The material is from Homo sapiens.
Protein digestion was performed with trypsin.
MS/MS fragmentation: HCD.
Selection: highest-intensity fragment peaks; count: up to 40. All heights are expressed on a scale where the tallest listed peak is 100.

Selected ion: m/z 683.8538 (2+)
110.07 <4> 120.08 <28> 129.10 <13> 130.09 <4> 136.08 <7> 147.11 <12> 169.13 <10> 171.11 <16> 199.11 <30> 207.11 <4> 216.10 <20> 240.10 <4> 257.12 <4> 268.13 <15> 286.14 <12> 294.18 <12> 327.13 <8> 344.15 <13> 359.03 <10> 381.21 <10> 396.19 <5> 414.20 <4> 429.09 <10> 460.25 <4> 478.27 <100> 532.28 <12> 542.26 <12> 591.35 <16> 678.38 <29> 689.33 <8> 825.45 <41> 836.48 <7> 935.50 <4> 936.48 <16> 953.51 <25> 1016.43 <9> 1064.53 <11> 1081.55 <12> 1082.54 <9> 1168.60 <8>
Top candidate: (+42.01)-GVSQQFSLPSFK (0.99)
Modifications: acetylation on the N-terminus
Chemical formula: C63H95N15O19
Theoretical neutral mass: 1365.6929 Da
Bond coverage: 10 of 11
Source protein: E3 ubiquitin-protein ligase MGRN1 (MGRN1, O60291)
Species: Homo sapiens
Neutral mass: 1365.693 Da
Peak labels:
110.07 <4>(?) 120.08 <28>(F immonium) 129.10 <13>(y1-H2O) 130.09 <4>(y1-NH3) 136.08 <7>(?) 147.11 <12>(y1) 169.13 <10>(?) 171.11 <16>(a2) 199.11 <30>(b2) 207.11 <4>(?) 216.10 <20>(internal-SQ) 240.10 <4>(?) 257.12 <4>(internal-QQ) 268.13 <15>(b3-H2O) 286.14 <12>(b3) 294.18 <12>(y2) 327.13 <8>(?) 344.15 <13>(internal-SQQ) 359.03 <10>(?) 381.21 <10>(y3) 396.19 <5>(b4-H2O) 414.20 <4>(b4) 429.09 <10>(?) 460.25 <4>(y4-H2O) 478.27 <100>(y4) 532.28 <12>(y9-H2O^2+) 542.26 <12>(b5) 591.35 <16>(y5) 678.38 <29>(y6) 689.33 <8>(b6) 825.45 <41>(y7) 836.48 <7>(?) 935.50 <4>(y8-H2O) 936.48 <16>(y8-NH3) 953.51 <25>(y8) 1016.43 <9>(?) 1064.53 <11>(y9-NH3) 1081.55 <12>(y9) 1082.54 <9>(?) 1168.60 <8>(y10)